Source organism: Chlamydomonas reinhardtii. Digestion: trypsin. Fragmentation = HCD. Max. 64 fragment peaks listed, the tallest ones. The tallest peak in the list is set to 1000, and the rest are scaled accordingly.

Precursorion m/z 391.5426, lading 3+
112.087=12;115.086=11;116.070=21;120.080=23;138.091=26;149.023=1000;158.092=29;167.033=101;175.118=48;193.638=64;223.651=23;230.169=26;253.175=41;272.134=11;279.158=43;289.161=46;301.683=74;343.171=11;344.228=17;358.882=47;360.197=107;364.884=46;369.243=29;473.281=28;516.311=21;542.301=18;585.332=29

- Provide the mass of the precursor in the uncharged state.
  By the relation M = (m/z − 1.00728) × 3, M is 1171.606 Da.

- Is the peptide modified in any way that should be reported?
  Yes, the peptide bears a TMT 6/10/11-plex tag on the N-terminus and phosphorylation on S3.

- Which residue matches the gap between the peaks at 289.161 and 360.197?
  The gap amounts to 71.036; the matching residue is alanine (A) at residue mass 71.037.

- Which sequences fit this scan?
  (tmt)-RFS(ph)IAGGR - 0.99

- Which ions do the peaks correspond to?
  175.118 [y1] | 289.161 [y3] | 360.197 [y4] | 473.281 [y5] | 193.638 [b1(2+)] | 158.092 [y1-NH3] | 272.134 [y3-NH3] | 343.171 [y4-NH3] | 542.301 [y6-H3PO4] | 516.311 [b2-NH3] | 301.683 [b3-H3PO4(2+)] | 358.882 [p-H3PO4(3+)] | 112.087 [immonium R-NH3] | 120.080 [immonium F] | 230.169 [tag ion]

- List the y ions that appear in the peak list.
  y1, y3, y4 and y5.

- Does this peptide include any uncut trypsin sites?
  The count is 1, after R1.

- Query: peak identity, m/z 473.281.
  It is y5 at m/z 473.281: the last 5 residues (IAGGR), charge 1+.